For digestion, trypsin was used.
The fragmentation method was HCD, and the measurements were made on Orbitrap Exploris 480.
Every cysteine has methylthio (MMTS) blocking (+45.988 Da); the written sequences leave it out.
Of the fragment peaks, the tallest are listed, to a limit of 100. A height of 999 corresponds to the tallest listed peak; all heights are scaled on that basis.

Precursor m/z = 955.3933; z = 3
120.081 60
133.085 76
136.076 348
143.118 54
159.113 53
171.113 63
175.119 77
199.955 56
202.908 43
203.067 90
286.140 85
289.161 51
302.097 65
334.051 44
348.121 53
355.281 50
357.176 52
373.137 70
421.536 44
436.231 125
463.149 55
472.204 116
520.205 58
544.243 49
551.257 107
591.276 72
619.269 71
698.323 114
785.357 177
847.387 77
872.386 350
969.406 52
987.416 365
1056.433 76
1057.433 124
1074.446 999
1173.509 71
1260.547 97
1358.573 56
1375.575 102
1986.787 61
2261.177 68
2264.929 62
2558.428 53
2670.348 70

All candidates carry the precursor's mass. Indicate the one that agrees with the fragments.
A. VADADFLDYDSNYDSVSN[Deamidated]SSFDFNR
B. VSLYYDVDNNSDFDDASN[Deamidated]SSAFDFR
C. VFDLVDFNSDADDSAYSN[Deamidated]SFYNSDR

Choice A, VADADFLDYDSNYDSVSN[Deamidated]SSFDFNR.

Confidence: very high
Assigned peaks: 120.081 [F immonium], 136.076 [Y immonium], 143.118 [a2], 171.113 [b2], 175.119 [y1], 203.067 [int(DS)], 286.140 [b3], 289.161 [y2], 302.097 [int(DAD)], 357.176 [b4], 373.137 [int(ADAD)], 436.231 [y3], 472.204 [b5], 551.257 [y4], 591.276 [a6], 619.269 [b6], 698.323 [y5], 785.357 [y6], 847.387 [b8], 872.386 [y7], 969.406 [y8-H2O], 987.416 [y8], 1056.433 [y9-H2O], 1074.446 [y9], 1173.509 [y10], 1260.547 [y11], 1375.575 [y12]